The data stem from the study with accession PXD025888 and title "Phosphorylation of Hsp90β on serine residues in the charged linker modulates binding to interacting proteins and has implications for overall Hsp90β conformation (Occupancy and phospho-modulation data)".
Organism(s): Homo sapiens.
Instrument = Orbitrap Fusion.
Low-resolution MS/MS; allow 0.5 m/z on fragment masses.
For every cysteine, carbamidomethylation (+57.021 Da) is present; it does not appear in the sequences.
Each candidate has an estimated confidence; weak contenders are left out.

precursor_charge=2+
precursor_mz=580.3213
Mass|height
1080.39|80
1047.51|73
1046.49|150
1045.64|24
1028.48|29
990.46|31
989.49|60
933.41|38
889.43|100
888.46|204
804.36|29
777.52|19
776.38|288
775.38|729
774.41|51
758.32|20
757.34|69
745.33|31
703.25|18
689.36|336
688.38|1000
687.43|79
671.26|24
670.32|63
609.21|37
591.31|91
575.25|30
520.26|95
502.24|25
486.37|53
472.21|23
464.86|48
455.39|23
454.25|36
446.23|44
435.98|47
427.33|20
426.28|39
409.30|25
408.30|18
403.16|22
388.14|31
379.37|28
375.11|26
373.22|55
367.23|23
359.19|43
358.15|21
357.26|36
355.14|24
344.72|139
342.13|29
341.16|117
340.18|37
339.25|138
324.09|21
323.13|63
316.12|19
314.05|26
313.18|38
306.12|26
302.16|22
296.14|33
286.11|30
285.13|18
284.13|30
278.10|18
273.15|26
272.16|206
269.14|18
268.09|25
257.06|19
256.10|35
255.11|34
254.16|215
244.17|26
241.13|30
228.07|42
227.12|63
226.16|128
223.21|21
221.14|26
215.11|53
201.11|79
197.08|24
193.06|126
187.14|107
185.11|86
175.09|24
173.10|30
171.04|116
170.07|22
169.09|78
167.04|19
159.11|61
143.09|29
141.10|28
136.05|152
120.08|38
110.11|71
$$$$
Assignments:
120.08 → imm F
143.09 → a2
171.04 → b2
185.11 → y1
244.17 → a3
254.16 → b3-H2O
272.16 → b3
286.11 → y2
344.72 → y6 2+
355.14 → y3-H2O
357.26 → a4
367.23 → b4-H2O
373.22 → y3
454.25 → b5-H2O
472.21 → b5
502.24 → y4-H2O
520.26 → y4
591.31 → y5
670.32 → y6-H2O
688.38 → y6
689.36 → y6 iso1
757.34 → y7-H2O
775.38 → y7
776.38 → y7 iso1
888.46 → y8
889.43 → y8 iso1
989.49 → y9
990.46 → y9 iso1
1028.48 → y10-H2O
1046.49 → y10
1047.51 → y10 iso1
Assignment: LGTLSPAFSTR[Label:13C(6)15N(4)] - 99%
Elemental formula: C45[13C]6H84N10[15N]4O16; Calculated monoisotopic mass: 1158.6272 Da; Error: +0.7 ppm; Matched intensity: 60%; Bonds covered: 10 of 10; Source protein: Staphylococcal nuclease domain-containing protein 1 (SND1, Q7KZF4); Residues: 777-787; Measured neutral mass: 1158.628 Da; Order not fixed by the main ion series: none